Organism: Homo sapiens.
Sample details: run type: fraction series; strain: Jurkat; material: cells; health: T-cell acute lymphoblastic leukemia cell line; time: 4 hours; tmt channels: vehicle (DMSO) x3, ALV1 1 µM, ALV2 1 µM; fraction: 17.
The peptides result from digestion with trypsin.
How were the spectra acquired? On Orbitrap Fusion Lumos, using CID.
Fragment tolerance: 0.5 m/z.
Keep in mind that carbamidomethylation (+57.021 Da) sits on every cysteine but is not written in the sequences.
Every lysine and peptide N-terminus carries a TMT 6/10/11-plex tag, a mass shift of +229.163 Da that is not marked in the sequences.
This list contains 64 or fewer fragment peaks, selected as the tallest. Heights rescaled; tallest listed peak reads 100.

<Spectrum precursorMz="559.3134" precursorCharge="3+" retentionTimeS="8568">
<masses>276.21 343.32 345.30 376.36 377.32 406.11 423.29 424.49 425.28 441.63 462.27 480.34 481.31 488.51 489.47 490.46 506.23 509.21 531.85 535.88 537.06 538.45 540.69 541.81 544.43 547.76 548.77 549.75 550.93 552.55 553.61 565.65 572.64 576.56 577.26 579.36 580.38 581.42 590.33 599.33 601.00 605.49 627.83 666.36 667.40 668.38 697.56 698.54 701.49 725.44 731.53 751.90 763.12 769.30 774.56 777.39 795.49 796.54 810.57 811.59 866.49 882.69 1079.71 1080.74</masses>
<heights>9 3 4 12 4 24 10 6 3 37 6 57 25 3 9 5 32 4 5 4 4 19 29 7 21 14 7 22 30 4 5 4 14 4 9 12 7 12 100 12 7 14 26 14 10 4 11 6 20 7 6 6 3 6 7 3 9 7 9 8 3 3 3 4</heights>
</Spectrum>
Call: LPLSGLAESVGM(ox)TR, 99%
Modifications: oxidation on M12
Calculated mass: 1674.9177 Da
Error: +0.4 ppm
Intensity explained: 39%
Protein match: Centrosomal protein of 85 kDa (CEP85, Q6P2H3)
Protein's organism: Homo sapiens
Neutral mass: 1674.918 Da
Fragment ions:
mz,ion
276.21,y2
343.32,b1
423.29,y3
441.63,b7(2+)
462.27,y4-H2O
480.34,y4
481.31,y4+i
506.23,b8(2+)
549.75,b9(2+)
579.36,y5
599.33,b10(2+)
627.83,b11(2+)
666.36,y6
697.56,b5
698.54,b5+i
777.39,y7-H2O
795.49,y7
810.57,b6
866.49,y8
1079.71,b9-H2O